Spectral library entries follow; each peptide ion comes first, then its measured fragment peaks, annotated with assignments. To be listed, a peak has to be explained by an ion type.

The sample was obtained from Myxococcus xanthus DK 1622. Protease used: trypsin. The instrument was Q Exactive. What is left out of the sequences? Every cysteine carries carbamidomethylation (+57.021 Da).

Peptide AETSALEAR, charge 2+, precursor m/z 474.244
{173.092, 1000} a2
{201.087, 785} b2
{747.400, 693} y7
{86.097, 519} imm. L/I
{646.352, 458} y6
{246.156, 414} y2
{175.119, 370} y1
{559.321, 370} y5
{488.284, 358} y4
{102.055, 356} imm. E
{84.045, 278} imm. E-18
{375.198, 239} y3
{74.061, 222} imm. T
{171.076, 111} int(TS-18)
{161.092, 101} int(TS-28)
{365.198, 87} y7-18^2+
{189.087, 83} int(TS)
{158.092, 78} y1-17
{438.720, 76} y8^2+
Reliability: 0.99

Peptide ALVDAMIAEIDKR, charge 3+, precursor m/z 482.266
{157.134, 1000} a2
{731.404, 555} y6
{303.214, 463} y2
{185.128, 408} b2
{286.139, 351} int(VDA)
{844.488, 299} y7
{175.119, 232} y1
{104.053, 227} imm. M
{318.112, 183} int(DAM)
{215.102, 182} int(VD)
{660.368, 160} y5
{531.326, 94} y4
{187.071, 92} int(DA)
{975.530, 83} y8
{581.300, 76} y10^2+
{203.085, 72} int(AM)
{159.076, 60} int(DA-28)
{523.788, 60} y9^2+
{422.747, 59} y7^2+
{187.107, 59} int(VD-28)
{417.179, 58} int(VDAM)
{488.267, 57} y8^2+
{431.196, 53} int(DAMI)
{175.090, 51} int(AM-28)
{1046.565, 48} y9
{1161.593, 47} y10
{316.168, 47} int(AMI)
{366.206, 43} y6^2+
{418.236, 42} y3
Reliability: 0.99

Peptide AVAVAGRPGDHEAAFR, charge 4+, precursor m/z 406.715
{143.118, 1000} a2
{642.316, 737} y12^2+
{171.113, 311} b2
{175.119, 152} y1
{464.262, 134} y4
{730.364, 97} y6
{606.797, 94} y11^2+
{593.303, 92} y5
{691.849, 85} y13^2+
{633.807, 73} y12-17^2+
{120.081, 65} imm. F
{500.235, 57} y9^2+
{999.465, 55} y9
{285.167, 55} int(AGR)
{633.311, 50} y12-18^2+
{428.546, 39} y12^3+
{393.223, 38} y3
{461.569, 36} y13^3+
{158.093, 36} y1-17
{242.150, 31} b3
{365.685, 29} y6^2+
Reliability: 0.99

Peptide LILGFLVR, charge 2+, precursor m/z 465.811
{86.097, 1000} imm. L/I
{199.181, 567} a2
{704.445, 509} y6
{227.175, 203} b2
{591.362, 199} y5
{175.119, 108} y1
{72.082, 94} imm. V
{120.081, 46} imm. F
{318.181, 41} int(LGF)
{534.340, 35} y4
{257.161, 28} y2-17
{370.243, 21} y3-17
{387.270, 14} y3
{171.113, 12} int(LG)
{687.423, 10} y6-17
Reliability: 0.99

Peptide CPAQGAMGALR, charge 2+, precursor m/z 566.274
{675.360, 1000} y7
{329.128, 765} b3
{803.418, 545} y8
{874.456, 522} y9
{133.043, 358} a1
{175.119, 334} y1
{86.097, 281} imm. L/I
{557.268, 250} prec-18^2+
{786.393, 233} y8-17
{547.302, 227} y5
{416.262, 217} y4
{486.258, 212} y10^2+
{258.090, 191} b2
{230.095, 178} a2
{169.097, 160} int(PA)
{141.102, 159} int(PA-28)
{618.338, 153} y6
{297.155, 129} int(PAQ)
{101.071, 116} imm. Q
{200.102, 89} int(AQ)
{971.501, 89} y10
{457.185, 89} b4
{84.045, 79} imm. Q-17
{288.203, 72} y2
{240.079, 66} b2-18
Reliability: 0.99